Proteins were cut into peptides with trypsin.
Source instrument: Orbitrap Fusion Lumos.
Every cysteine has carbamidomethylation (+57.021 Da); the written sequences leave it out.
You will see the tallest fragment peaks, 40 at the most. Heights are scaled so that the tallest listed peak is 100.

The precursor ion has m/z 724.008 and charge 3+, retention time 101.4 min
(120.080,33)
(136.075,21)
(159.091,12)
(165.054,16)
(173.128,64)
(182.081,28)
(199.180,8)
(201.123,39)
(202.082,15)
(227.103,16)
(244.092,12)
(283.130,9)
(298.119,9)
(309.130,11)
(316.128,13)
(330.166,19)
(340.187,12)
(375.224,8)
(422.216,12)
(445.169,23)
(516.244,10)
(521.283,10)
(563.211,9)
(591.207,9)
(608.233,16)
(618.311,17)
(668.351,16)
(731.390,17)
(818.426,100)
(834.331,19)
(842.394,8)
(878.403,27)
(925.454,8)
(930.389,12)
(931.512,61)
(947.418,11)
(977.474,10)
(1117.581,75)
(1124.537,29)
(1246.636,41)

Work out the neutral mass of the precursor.
Evaluating 3 × (m/z − 1.00728) gives 2169.002 Da.

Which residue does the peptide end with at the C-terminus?
Tyrosine, i.e. Y.

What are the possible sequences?
1) NSNEYPEIVFVGNHLSSTY: 99%

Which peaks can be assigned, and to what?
[(182.081, "y1+"), (283.130, "y2+"), (878.403, "y8+"), (977.474, "y9+"), (1124.537, "y10+"), (202.082, "b2+"), (316.128, "b3+"), (445.169, "b4+"), (608.233, "b5+"), (834.331, "b7+"), (947.418, "b8+"), (298.119, "b3-H2O+"), (591.207, "b5-NH3+"), (930.389, "b8-NH3+"), (309.130, "GNH internal"), (340.187, "PEI internal"), (422.216, "GNHL internal"), (120.080, "imm(F)"), (136.075, "imm(Y)")]

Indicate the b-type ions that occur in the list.
b2, b3, b4, b5, b7 and b8.

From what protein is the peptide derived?
Glucose-6-phosphate isomerase (pgi, P64194), residues 101 to 119.